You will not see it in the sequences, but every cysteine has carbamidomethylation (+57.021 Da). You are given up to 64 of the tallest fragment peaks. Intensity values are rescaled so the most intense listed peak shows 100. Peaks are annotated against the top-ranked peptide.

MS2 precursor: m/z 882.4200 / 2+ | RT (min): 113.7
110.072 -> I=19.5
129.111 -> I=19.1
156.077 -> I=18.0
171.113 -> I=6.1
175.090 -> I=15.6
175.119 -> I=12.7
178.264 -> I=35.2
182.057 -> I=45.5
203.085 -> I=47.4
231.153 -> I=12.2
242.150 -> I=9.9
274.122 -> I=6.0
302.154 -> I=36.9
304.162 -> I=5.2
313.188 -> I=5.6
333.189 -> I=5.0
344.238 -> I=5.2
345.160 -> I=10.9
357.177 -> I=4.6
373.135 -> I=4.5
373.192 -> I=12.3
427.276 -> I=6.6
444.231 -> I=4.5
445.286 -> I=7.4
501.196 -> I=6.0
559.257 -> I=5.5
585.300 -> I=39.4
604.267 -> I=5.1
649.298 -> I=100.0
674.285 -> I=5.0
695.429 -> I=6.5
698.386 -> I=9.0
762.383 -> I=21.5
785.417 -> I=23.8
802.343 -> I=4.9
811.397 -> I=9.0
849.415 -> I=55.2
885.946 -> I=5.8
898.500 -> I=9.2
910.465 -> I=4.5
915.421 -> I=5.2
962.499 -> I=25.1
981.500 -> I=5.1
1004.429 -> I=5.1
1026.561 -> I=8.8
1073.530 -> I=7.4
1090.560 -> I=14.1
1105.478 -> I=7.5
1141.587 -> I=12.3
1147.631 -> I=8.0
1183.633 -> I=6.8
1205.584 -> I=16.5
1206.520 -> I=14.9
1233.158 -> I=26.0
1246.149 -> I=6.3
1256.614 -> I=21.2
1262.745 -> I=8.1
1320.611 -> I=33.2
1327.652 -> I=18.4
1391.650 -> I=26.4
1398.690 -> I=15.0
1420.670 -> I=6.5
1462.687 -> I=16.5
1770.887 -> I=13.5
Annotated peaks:
175.12  y1 +R
304.16  y2 +E
649.30  y5 +PTM(ox)
762.38  y6 +L
849.42  y7 +S
962.50  y8 +L
1090.56  y9 +Q
1205.58  y10 +D
1320.61  y11 +D
1391.65  y12 +A
1462.69  y13 +A
203.09  b2 +MA
302.15  b3 +V
373.19  b4 +A
444.23  b5 +A
559.26  b6 +D
674.29  b7 +D
802.34  b8 +Q
915.42  b9 +L
585.30  y5-64
698.39  y6-64
785.42  y7-64
898.50  y8-64
1026.56  y9-64
1073.53  y9-17
1141.59  y10-64
1256.61  y11-64
1327.65  y12-64
1398.69  y13-64
175.09  a2
171.11  AV internal
242.15  QL internal
313.19  AVAA internal
357.18  DQL internal
373.14  AADD internal
Top hit: MAVAADDQLSLPTM(ox)ER
Assignment confidence: confident, 99%
Formula: C72H122N20O27S2
Mass error: +1.4 ppm
Explained intensity: 66%
Backbone bonds with an ion: 12 of 15
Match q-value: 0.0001
Species: Rhizobium etli
Order not shown by the fragments: M1-A2, P12-M14

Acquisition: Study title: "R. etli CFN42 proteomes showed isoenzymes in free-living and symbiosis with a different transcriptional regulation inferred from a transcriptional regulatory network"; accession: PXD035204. The biological material was derived from Rhizobium etli CFN 42. Sample conditions: strain: CFN42; material: free-living cells; setting: free-living culture; time: 6 h growth; medium: minimal medium with ammonium chloride and succinate. Digestion was done with trypsin. Acquired on LTQ with HCD.